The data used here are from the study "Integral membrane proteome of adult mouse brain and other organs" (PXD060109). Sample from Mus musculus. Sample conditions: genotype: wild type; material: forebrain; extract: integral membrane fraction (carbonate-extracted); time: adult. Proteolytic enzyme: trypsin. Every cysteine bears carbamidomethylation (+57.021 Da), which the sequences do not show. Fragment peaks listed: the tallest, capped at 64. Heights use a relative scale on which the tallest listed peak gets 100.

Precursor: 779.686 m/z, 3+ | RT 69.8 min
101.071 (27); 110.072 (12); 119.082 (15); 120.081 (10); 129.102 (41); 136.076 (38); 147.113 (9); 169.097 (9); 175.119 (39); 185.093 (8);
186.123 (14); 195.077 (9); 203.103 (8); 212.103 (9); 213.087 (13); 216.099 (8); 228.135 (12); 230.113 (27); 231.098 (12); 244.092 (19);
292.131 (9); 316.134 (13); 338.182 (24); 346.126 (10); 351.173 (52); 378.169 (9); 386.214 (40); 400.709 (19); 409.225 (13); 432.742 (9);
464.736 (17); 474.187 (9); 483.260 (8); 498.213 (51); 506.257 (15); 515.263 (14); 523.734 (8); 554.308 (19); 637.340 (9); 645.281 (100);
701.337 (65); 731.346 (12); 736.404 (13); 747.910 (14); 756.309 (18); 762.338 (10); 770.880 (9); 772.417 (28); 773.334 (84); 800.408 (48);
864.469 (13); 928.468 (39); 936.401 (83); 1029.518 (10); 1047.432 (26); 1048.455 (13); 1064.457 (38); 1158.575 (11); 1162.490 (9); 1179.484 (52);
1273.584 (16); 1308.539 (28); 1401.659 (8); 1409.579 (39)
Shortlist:
- TQRPAM[Oxidation]VQTEDQYQFCYR, probability 99%
Molecular formula: C99H149N29O33S2; Matched intensity: 85%; Backbone bonds with an ion: 16 of 17; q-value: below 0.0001; Source protein: Receptor-type tyrosine-protein phosphatase delta (Ptprd, Q64487); Protein's organism: Mus musculus; Observed mass: 2336.036 Da
Peaks accounted for:
101.071 imm. Q
120.081 imm. F
136.076 imm. Y
169.097 internal-PA
175.119 y1
203.103 internal-TE-CO
212.103 b2-H2O
213.087 b2-NH3
216.099 internal-DQ-CO
228.135 internal-VQ
230.113 b2
231.098 internal-TE
244.092 internal-DQ
292.131 internal-QY
316.134 internal-PAM[Oxidation]
338.182 y2
346.126 internal-TED
351.173 b6 2+
386.214 b3
400.709 b7 2+
464.736 b8 2+
483.260 b4
498.213 y3
506.257 b9-H2O 2+
515.263 b9 2+
554.308 b5
637.340 b6-CH4SO
645.281 y4
701.337 b6
736.404 b7-CH4SO
756.309 y5-NH3
772.417 a7
773.334 y5
800.408 b7
864.469 b8-CH4SO
928.468 b8
936.401 y6
1029.518 b9
1047.432 y7-NH3
1064.457 y7
1158.575 b10
1179.484 y8
1273.584 b11
1308.539 y9
1401.659 b12
1409.579 y10